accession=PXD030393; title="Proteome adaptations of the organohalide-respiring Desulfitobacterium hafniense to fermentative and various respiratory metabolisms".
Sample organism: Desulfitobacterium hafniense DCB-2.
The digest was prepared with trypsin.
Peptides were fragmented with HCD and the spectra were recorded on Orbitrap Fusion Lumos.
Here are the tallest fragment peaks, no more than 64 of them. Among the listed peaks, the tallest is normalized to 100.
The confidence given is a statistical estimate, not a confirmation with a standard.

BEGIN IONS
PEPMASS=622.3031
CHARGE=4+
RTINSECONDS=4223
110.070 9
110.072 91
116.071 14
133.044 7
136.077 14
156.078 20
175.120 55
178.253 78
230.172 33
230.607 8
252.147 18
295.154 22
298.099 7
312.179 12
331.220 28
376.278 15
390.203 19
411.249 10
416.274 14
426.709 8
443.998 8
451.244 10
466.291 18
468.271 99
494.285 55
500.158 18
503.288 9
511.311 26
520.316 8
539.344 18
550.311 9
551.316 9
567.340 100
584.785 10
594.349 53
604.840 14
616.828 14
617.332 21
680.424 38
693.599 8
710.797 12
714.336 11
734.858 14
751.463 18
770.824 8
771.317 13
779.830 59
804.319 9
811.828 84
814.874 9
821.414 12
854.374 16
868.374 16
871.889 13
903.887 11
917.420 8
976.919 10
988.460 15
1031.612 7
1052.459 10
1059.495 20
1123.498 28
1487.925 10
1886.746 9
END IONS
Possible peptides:
  (+229.16)-C(+57.02)LNM(+15.99)C(+57.02)GAAHC(+57.02)SDIAIVGVHR 0.99
PTMs: a TMT 6/10/11-plex tag on the N-terminus, carbamidomethylation on C1, oxidation on M4, carbamidomethylation on C5 and carbamidomethylation on C10
Molecular formula: C98[13C]4H169N32[15N]O31S4
Error: +7.4 ppm
Explained intensity: 54%
Backbone bonds with an ion: 14 of 19
Taxon: Desulfitobacterium hafniense
Neutral mass: 2485.183 Da
Specificity: one end was not made by the enzyme
Stretches of unproven order: M4-A7, H9-C10, S11-D12
Peaks accounted for: 110.072 [imm. H]; 133.044 [imm. C(cam)]; 175.120 [y1]; 230.172 [cleaved tag]; 295.154 [y2-17]; 298.099 [int HC(+57.02)]; 312.179 [y2]; 390.203 [b1]; 411.249 [y3]; 451.244 [y4-17]; 468.271 [y4]; 500.158 [int HC(+57.02)SD]; 503.288 [b2]; 550.311 [y5-17]; 567.340 [y5]; 617.332 [b3]; 680.424 [y6]; 710.797 [b10^2]; 751.463 [y7]; 811.828 [b12^2]; 868.374 [b13^2]; 903.887 [b14^2]; 917.420 [b6-64]; 988.460 [b7-64]; 1052.459 [b7]; 1059.495 [b8-64]; 1123.498 [b8]